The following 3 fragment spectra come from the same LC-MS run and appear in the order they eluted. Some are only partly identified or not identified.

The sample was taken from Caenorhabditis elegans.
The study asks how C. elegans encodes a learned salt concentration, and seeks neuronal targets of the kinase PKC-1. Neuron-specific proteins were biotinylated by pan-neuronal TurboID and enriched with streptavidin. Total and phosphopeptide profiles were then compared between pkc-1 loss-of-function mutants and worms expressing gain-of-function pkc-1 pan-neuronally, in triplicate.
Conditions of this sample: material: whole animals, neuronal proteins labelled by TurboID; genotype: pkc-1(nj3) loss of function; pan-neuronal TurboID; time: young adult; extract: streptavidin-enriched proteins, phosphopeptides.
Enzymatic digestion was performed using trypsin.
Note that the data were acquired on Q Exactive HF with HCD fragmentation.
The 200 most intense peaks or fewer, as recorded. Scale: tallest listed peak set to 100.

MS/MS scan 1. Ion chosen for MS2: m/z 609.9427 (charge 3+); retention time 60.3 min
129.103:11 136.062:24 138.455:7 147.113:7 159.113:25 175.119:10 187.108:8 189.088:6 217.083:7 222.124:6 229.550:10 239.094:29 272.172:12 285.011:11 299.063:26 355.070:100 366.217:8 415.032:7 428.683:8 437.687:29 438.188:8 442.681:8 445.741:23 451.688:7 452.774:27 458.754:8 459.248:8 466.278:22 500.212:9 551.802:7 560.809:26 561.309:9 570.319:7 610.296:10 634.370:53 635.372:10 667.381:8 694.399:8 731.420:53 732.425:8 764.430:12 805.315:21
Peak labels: 175.12 -> y1 +R, 272.17 -> y2 +P, 466.28 -> y4 +PP, 634.37 -> y6 +PA, 731.42 -> y7 +P, 366.22 -> y7++, 805.32 -> b7-H3PO4, 451.69 -> b8-H3PO4++, 500.21 -> b9-H3PO4++, 635.37 -> y6 iso1, 732.43 -> y7 iso1
Best hit: SREESM[Oxidation]S[Phospho]PPPPAPPPR (prob. 0.60); or S[Phospho]REESM[Oxidation]SPPPPAPPPR (prob. 0.15); or SREES[Phospho]M[Oxidation]SPPPPAPPPR (prob. 0.15)
Organism: Caenorhabditis elegans

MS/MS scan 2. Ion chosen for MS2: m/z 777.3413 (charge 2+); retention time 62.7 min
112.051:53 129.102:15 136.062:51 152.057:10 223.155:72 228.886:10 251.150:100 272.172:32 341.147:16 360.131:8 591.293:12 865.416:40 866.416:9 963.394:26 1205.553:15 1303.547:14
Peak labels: 272.17 -> y2 +PR, 963.39 -> y9, 251.15 -> b2 +HL, 591.29 -> b5 +PQD, 865.42 -> y9-H3PO4, 1205.55 -> y12-H3PO4, 223.16 -> a2, 341.15 -> int PQD, 866.42 -> y9-H3PO4 iso1
Best hit: HLPQDPPGDASS[Phospho]PR (prob. 0.55); or HLPQDPPGDAS[Phospho]SPR (prob. 0.05)

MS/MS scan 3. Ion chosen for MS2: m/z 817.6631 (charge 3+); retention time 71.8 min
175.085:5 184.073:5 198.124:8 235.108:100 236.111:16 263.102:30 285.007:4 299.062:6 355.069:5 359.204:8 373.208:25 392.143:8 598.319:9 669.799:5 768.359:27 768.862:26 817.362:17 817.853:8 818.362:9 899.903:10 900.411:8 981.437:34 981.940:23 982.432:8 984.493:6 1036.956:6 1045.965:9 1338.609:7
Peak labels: 373.21 -> y3 +PEK, 598.32 -> y5 +PQ, 984.49 -> y8 +EKE, 263.10 -> b2 +DF, 392.14 -> b3 +E, 899.90 -> y15-H3PO4++, 981.44 -> y16-H3PO4++, 1045.97 -> y17-H3PO4++, 235.11 -> a2, 236.11 -> a2 iso1, 900.41 -> y15-H3PO4++ iso1, 981.94 -> y16-H3PO4++ iso1
Best hit: DFEYS[Phospho]DDEEEKEKEPQPEK (prob. 0.90)
PTMs: phosphorylation on S5; Monoisotopic mass: 2449.9686 Da; Intensity explained: 64%; Organism: Caenorhabditis elegans; Order taken from the database: D1-F2, Y4-K11, E12-E14, P15-Q16, P17-K19